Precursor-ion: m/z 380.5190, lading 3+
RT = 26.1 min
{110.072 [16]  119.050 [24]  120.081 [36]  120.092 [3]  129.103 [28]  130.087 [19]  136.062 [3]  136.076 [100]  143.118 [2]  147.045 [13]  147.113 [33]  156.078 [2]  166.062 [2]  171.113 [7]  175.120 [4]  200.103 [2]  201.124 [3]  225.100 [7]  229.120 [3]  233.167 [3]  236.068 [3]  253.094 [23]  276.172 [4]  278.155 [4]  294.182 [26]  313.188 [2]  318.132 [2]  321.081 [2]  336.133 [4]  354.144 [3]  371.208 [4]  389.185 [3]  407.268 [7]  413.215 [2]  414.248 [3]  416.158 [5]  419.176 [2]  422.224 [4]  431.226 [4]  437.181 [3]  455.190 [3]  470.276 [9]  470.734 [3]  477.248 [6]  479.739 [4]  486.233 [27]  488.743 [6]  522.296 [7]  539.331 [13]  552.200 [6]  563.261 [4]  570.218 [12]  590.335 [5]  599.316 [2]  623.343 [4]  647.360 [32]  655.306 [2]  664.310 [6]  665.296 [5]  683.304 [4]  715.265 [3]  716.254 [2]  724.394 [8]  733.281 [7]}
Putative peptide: YDHTTDIFK
Match probability: 99%
Precursor error: +5.0 ppm | Backbone bonds with an ion: 8 of 8 | Source protein: Small ribosomal subunit protein mS35 (RSM24, Q03976) | Species: Saccharomyces cerevisiae
Peak assignments: 147.11 is y(1) | 294.18 is y(2) | 407.27 is y(3) | 522.30 is y(4) | 623.34 is y(5) | 724.39 is y(6) | 431.23 is y(7)++ | 488.74 is y(8)++ | 416.16 is b(3) | 733.28 is b(6) | 129.10 is y(1)-H2O | 130.09 is y(1)-NH3 | 276.17 is y(2)-H2O | 422.22 is y(7)-H2O++ | 479.74 is y(8)-H2O++ | 715.27 is b(6)-H2O | 201.12 is int(DI-CO) | 225.10 is int(DH-CO) | 229.12 is int(DI) | 253.09 is int(DH) | 318.13 is int(TTD) | 336.13 is int(DHT-H2O) | 354.14 is int(DHT) | 455.19 is int(DHTT) | 110.07 is H immonium | 120.08 is F immonium | 136.08 is Y immonium

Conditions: In terms of species, the sample is from Saccharomyces cerevisiae. The sample: material: mitochondria; genotype: wild type; method: Orbitrap Exploris 480, DDA positive mode. The protease used was trypsin. Spectra were acquired by HCD fragmentation.